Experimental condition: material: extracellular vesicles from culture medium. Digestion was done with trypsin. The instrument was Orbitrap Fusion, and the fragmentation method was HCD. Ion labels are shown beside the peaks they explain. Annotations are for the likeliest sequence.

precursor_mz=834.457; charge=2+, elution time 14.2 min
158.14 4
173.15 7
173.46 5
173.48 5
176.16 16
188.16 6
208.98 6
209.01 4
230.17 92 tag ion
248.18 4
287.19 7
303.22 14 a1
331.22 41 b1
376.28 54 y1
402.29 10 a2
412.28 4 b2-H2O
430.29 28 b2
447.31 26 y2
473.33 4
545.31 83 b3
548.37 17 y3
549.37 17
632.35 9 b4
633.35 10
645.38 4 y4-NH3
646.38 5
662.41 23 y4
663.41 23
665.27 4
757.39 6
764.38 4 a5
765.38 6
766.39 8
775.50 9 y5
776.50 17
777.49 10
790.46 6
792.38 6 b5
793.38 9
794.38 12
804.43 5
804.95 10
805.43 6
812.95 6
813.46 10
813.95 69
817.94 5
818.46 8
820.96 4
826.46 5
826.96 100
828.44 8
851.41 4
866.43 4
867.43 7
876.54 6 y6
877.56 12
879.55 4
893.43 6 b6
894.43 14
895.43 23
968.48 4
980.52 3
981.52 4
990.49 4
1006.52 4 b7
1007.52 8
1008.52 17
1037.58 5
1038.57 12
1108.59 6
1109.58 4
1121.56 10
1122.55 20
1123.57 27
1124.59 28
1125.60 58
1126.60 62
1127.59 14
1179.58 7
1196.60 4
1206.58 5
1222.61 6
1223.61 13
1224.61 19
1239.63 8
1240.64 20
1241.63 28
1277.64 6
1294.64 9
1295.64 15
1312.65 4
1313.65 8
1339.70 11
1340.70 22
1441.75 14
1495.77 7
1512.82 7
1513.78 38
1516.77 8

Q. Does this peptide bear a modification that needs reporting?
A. Yes, report a TMT 6/10/11-plex tag on the N-terminus, carbamidomethylation on C5 and a TMT 6/10/11-plex tag on K11.

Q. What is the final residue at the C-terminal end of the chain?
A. Lysine [K].

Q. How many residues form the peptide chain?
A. 11 amino acid residues.

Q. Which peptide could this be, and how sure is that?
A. (+229.16)-TVDSC(+57.02)TLNTAK(+229.16) (confidence 99%)

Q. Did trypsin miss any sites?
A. No.

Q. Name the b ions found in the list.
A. b1, b2, b3, b4, b5, b6 and b7.

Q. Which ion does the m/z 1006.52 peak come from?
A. The peak at m/z 1006.52 belongs to b7, i.e. the first 7 residues (TVDSCTL), charge 1+.

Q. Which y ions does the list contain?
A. y1, y2, y3, y4, y5 and y6.